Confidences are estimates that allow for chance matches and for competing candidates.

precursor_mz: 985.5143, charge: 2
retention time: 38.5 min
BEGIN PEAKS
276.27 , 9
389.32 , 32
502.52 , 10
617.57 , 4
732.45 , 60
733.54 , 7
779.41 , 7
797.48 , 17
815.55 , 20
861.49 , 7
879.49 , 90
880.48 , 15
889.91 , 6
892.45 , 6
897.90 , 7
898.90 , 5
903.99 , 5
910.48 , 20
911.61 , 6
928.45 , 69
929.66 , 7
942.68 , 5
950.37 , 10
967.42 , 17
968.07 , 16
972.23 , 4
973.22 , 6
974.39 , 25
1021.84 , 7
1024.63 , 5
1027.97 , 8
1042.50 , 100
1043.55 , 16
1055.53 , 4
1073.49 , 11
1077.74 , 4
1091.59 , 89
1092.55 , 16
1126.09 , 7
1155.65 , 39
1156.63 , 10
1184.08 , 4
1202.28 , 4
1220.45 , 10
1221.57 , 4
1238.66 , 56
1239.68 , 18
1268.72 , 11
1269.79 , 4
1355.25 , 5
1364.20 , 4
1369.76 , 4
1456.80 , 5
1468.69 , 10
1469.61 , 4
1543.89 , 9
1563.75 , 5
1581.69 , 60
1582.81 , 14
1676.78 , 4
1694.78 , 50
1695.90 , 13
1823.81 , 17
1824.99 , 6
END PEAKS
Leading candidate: GAQAVSSTLLYFN[+0.9840]DIIEK (0.98)
Mods: deamidation on N13 | Calculated monoisotopic mass: 1969.0044 Da | Error: +4.9 ppm | Explained intensity: 83% | Bond coverage: 13 of 17
What each peak is:
ion	m/z
y2	276.27
y3	389.32
y4	502.52
y5	617.57
y6	732.45
y6 iso1	733.54
b9-H2O	797.48
b9	815.55
y7-H2O	861.49
y7	879.49
y7 iso1	880.48
b10-H2O	910.48
b10	928.45
y8-H2O	1024.63
y8	1042.50
y8 iso1	1043.55
b11-H2O	1073.49
b11	1091.59
b11 iso1	1092.55
y9	1155.65
y9 iso1	1156.63
b12-H2O	1220.45
b12	1238.66
b12 iso1	1239.68
y10	1268.72
y10 iso1	1269.79
y11	1369.76
y12	1456.80
b14	1468.69
b14 iso1	1469.61
y13	1543.89
b15-H2O	1563.75
b15	1581.69
b15 iso1	1582.81
b16-H2O	1676.78
b16	1694.78
b16 iso1	1695.90
b17	1823.81

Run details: Shotgun metaproteomics and 16S rRNA gene sequencing were used to identify pathways and key microorganisms in anaerobic conversion of long-chain fatty acids by bioreactor sludge communities. Communities degrading saturated (stearate) and unsaturated (oleate) fatty acids were compared; this dataset holds gel fractions of the oleate-grown sludge. Proteins separated by SDS-PAGE (NuPAGE Bis-Tris), 12 gel fractions per sample, in-gel trypsin digestion; nanoLC (Ultimate 3000) coupled to LTQ-Orbitrap MS/MS. Conditions of this sample: organism: bioreactor sludge microbial community; material: anaerobic bioreactor sludge; treatment: oleate (C18:1); medium: oleate; extract: SDS-PAGE gel fraction, trypsin digest; method: nanoLC-MS/MS, LTQ-Orbitrap. The sample was digested using trypsin. Fragment ions were generated by CID. Fragment tolerance: 0.5 m/z.